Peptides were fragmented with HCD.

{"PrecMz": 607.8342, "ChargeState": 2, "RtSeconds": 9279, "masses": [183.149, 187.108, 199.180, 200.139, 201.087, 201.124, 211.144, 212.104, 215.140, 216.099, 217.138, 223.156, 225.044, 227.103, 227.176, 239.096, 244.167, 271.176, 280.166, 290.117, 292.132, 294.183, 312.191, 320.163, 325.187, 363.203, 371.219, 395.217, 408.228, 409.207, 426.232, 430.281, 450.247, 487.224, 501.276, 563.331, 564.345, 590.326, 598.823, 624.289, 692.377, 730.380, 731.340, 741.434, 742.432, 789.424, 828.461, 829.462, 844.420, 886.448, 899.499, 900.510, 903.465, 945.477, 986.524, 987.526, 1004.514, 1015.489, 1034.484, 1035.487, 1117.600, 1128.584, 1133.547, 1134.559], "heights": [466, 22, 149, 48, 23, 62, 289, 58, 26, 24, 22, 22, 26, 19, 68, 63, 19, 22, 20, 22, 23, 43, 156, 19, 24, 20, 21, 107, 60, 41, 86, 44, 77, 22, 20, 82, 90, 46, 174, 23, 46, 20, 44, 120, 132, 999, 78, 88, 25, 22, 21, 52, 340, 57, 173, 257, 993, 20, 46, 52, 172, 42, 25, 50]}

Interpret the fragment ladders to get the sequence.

The precursor sits at m/z 607.8342 with charge 2+, so the neutral mass is 1213.654 Da.

Start at 19.018 (water plus a proton) and follow the y series from the C-terminus:
y ion 450.247: +431.229 = unidentified residues
y ion 563.331: +113.084 = L/I
y ion 692.377: +129.046 = E
y ion 789.424: +97.047 = P
y ion 903.465: +114.041 = N
y ion 1004.514: +101.049 = T
y ion 1117.600: +113.086 = L/I
Taking the last y ion from MH+ leaves 97.06 = P

b series from the N-terminal end, starting value H+ (1.007):
b2 211.144: +210.137 = tentatively L/I + P, order unknown
b3 312.191: +101.047 = T
b4 426.232: +114.041 = N

Putting the steps together: PLTNPEL(431.229 Da). This is not a full sequence. Any L could be I.

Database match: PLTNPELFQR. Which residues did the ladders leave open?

FQR accounts for the 431.229 gap (calc. 431.228).
Peptide mass: 1213.646 Da (calculated).

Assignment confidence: very high, 99%
Explained peaks:
183.149,a2+
211.144,b2+
212.104,NP internal
215.140,LT internal
216.099,TN internal
227.103,PE internal
294.183,b3-H2O+
312.191,b3+
395.217,y6++
408.228,b4-H2O+
409.207,b4-NH3+
426.232,b4+
450.247,y3+
563.331,y4+
598.823,precursor-H2O++
692.377,y5+
789.424,y6+
886.448,y7-NH3+
903.465,y7+
1004.514,y8+
1117.600,y9+